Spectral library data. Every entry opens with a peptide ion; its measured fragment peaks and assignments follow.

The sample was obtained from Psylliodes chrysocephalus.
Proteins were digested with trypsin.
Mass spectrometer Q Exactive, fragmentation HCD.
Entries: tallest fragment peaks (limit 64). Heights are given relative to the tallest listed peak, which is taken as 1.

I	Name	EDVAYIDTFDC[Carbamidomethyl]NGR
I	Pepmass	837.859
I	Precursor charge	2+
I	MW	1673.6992
                MZ relative abundance         assignment
           984.383               1.00                 y8
           975.522               0.91
           847.464               0.80
          1097.468               0.79                 y9
           245.077               0.58                 b2
           677.358               0.54
          1260.501               0.51
           344.145               0.51                 b3
          1088.607               0.50
          1189.651               0.49
           869.358               0.43                 y7
           397.172               0.35             b4-H2O
           415.182               0.35                 b4
           272.171               0.32
          1331.569               0.30                y11
           326.134               0.30             b3-H2O
           506.214               0.29                 y4
           550.257               0.27
           467.225               0.23
           568.271               0.23
           136.076               0.20         immonium Y
           298.139               0.20
           551.249               0.19
           768.307               0.18                 y6
           590.326               0.18
           621.241               0.17                 y5
           958.500               0.16
           578.245               0.16                 b5
           175.119               0.16                 y1
           533.229               0.15
           227.067               0.15             b2-H2O
           681.358               0.15
           396.187               0.15
           235.108               0.13            int(AY)
           485.236               0.12
           369.176               0.12
           790.445               0.12
           187.071               0.12
           228.134               0.11
           249.159               0.10
           468.213               0.10
           479.174               0.10          int(DTFD)
           663.344               0.10
           286.139               0.09           int(DVA)
           207.113               0.09         int(AY-CO)
           664.334               0.09
           569.264               0.09
           440.214               0.09
           586.284               0.08
           408.138               0.08
          1374.736               0.08
           649.366               0.08
           432.255               0.08
           269.124               0.08
           560.232               0.07             b5-H2O
           382.209               0.07
           300.154               0.07
           462.187               0.07
          1079.504               0.07
           414.193               0.07
           254.149               0.07
           285.156               0.06
           351.166               0.06
           186.087               0.06
//
Estimated confidence: 0.99

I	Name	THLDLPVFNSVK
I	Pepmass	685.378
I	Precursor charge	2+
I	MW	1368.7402
                MZ relative abundance         assignment
           239.114               1.00                 b2
          1131.641               0.39                y10
           790.446               0.34                 y7
           195.088               0.28
           352.197               0.27                 b3
          1018.556               0.26                 y9
           201.087               0.23
           632.374               0.19
           467.224               0.19                 b4
           222.087               0.16
           634.853               0.15              y11++
           580.310               0.14                 b5
           903.529               0.13                 y8
           136.076               0.12
          1069.517               0.12
           906.452               0.11
           300.155               0.11
           167.093               0.11
           835.414               0.11
           147.113               0.11                 y1
           110.072               0.10         immonium H
           235.144               0.10
           594.324               0.10                 y5
           211.121               0.10                 a2
           120.081               0.09         immonium F
           129.102               0.09             y1-H2O
           166.061               0.08
           447.257               0.08                 y4
           173.128               0.07
           834.422               0.07
           776.431               0.06                 b7
           764.383               0.06
           251.150               0.06            int(HL)
           258.145               0.06
           812.412               0.06
           173.092               0.06
           130.086               0.06             y1-NH3
           763.375               0.06
           228.134               0.06
           175.119               0.05
           633.343               0.05
           562.298               0.05             b5-H2O
           925.523               0.05
           552.312               0.05                 a5
           982.522               0.05
           905.450               0.05
           221.104               0.05             b2-H2O
           311.206               0.04
           658.852               0.04
           334.181               0.04
          1170.579               0.04
           263.140               0.04
           223.155               0.04         int(HL-CO)
           333.213               0.04                 y3
           458.240               0.04          int(PVFN)
           561.300               0.04
           676.367               0.04    precursor-H2O++
           357.249               0.04
          1068.514               0.03
           204.077               0.03
           384.156               0.03
           432.257               0.03
          1168.590               0.03
           773.414               0.03             y7-NH3
//
Estimated confidence: 0.99

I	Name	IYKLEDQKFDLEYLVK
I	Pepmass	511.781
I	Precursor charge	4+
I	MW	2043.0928
                MZ relative abundance         assignment
           147.113               1.00                 y1
           820.932               0.85          y13++ 13C
           173.129               0.80
           820.435               0.67              y13++
           249.160               0.67                 a2
           246.181               0.66                 y2
           823.464               0.62
           292.165               0.61            int(YK)
           644.343               0.61             y15+++
           522.328               0.59                 y4
           187.144               0.56
           143.118               0.51
           277.154               0.47                 b2
           215.139               0.46
          1026.551               0.44                 y8
           201.123               0.42         int(DL-CO)
           359.264               0.41                 y3
           651.375               0.41                 y5
           633.353               0.41             y5-H2O
           590.325               0.31         y14+++ 13C
           810.484               0.30
           682.403               0.30
           879.486               0.29                 y7
           697.408               0.27
           185.165               0.27         int(LV-CO)
           640.832               0.26              b10++
           764.443               0.25                 y6
           649.314               0.25
           584.294               0.24
           762.403               0.24                 b6
           171.113               0.24
           880.479               0.22
           260.196               0.22
           763.890               0.22              y12++
           200.139               0.21
           589.986               0.20             y14+++
           454.266               0.20
           405.247               0.20                 b3
           233.165               0.20
           357.214               0.20
           213.159               0.20            int(LV)
           270.182               0.19
           247.144               0.18
           229.118               0.18            int(DL)
           406.197               0.18           int(LEY)
           275.138               0.17
           884.476               0.17              y14++
           632.848               0.17          y10-H2O++
           199.181               0.16
           358.160               0.16           int(LED)
           699.368               0.16              y11++
           626.832               0.16
           876.407               0.15
           299.170               0.15
           545.301               0.15
           811.414               0.15          y13-H2O++
           175.119               0.15
           536.343               0.14
           155.081               0.14
           267.109               0.14
           159.092               0.13
           228.135               0.13
           187.108               0.13
           339.203               0.13
//
Estimated confidence: 0.99

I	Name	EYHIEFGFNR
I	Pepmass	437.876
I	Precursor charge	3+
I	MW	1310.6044
                MZ relative abundance         assignment
           120.081               1.00         immonium F
           493.251               0.47                 y4
           199.180               0.38
           430.170               0.35                 b3
           412.161               0.30             b3-H2O
           648.366               0.28
           201.123               0.23
           289.162               0.23                 y2
           436.230               0.21                 y3
           654.288               0.20             b5-H2O
           525.245               0.17             b4-H2O
           227.175               0.14
           129.102               0.14
           175.119               0.14                 y1
           662.399               0.11
           563.331               0.10
           136.076               0.10         immonium Y
           102.055               0.10                 a1
           215.139               0.10
           177.102               0.09         int(FG-CO)
           110.072               0.09         immonium H
           640.319               0.09                 y5
           272.135               0.08               b4++
           147.113               0.08
           535.286               0.08
           173.129               0.08
           649.382               0.08
           497.252               0.07
           761.450               0.07
           378.178               0.07
           763.454               0.07
           197.128               0.07
           229.118               0.07
           748.263               0.07
           646.375               0.06
           187.144               0.06
           615.418               0.06
           428.756               0.06
           143.118               0.06
           429.676               0.06
           204.134               0.06
           647.365               0.05
           231.112               0.05
           218.619               0.05               y3++
           384.166               0.05
           130.050               0.04
           415.301               0.04
           402.273               0.04
           205.097               0.04            int(FG)
           233.164               0.04
           543.255               0.04                 b4
           303.202               0.04
           478.259               0.04
           130.086               0.04
           249.127               0.04
           672.305               0.04                 b5
           260.196               0.04
           313.650               0.03
           301.129               0.03            int(YH)
           327.647               0.03           b5-H2O++
           492.291               0.03
           575.322               0.03
           167.082               0.03
           432.900               0.03
//
Estimated confidence: 0.99

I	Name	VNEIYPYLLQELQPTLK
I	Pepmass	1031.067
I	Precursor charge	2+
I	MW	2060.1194
                MZ relative abundance         assignment
          1442.825               1.00                y12
           343.161               0.92                 b3
           458.297               0.37                 y4
          1605.890               0.31                y13
           456.245               0.28                 b4
           214.119               0.28                 b2
           357.176               0.25           int(NEI)
           244.093               0.19            int(NE)
          1069.626               0.18                 y9
           985.535               0.15
           506.224               0.15
           721.916               0.13              y12++
           803.448               0.12              y13++
           520.240               0.11          int(NEIY)
           956.541               0.11                 y8
           374.207               0.10           int(IYP)
          1182.712               0.10                y10
           428.250               0.10                 a4
           828.483               0.09                 y7
           411.224               0.09
           619.309               0.08                 b5
           699.443               0.08                 y6
           569.330               0.08             y5-NH3
           326.134               0.08             b3-NH3
           439.217               0.08             b4-NH3
           586.357               0.08                 y5
           574.288               0.08
           857.477               0.08
           744.393               0.08        int(PYLLQE)
           261.123               0.07            int(YP)
           461.203               0.07
           591.314               0.06                 a5
          1345.775               0.06                y11
          1148.596               0.06
           615.352               0.05         int(PYLLQ)
           197.092               0.05             b2-NH3
           487.295               0.05          int(PYLL)
           277.154               0.05            int(IY)
           233.129               0.05         int(YP-CO)
           939.520               0.04             y8-NH3
           568.346               0.04             y5-H2O
           377.181               0.04
           440.288               0.04             y4-H2O
           243.133               0.04            int(EI)
           339.165               0.04       int(NEI-H2O)
           874.502               0.04
          1718.969               0.04                y14
          1425.803               0.03            y12-NH3
           315.167               0.03                 a3
           160.306               0.03
           602.281               0.03             b5-NH3
           503.213               0.03
           215.139               0.03            int(TL)
           226.082               0.03        int(NE-H2O)
           260.196               0.03                 y2
          1020.550               0.03
           537.270               0.03          int(IYPY)
           329.183               0.03
           992.515               0.03                 b8
           716.369               0.03                 b6
           147.113               0.03                 y1
           249.160               0.02         int(IY-CO)
           650.357               0.02
           406.198               0.02           int(EIY)
//
Estimated confidence: 0.99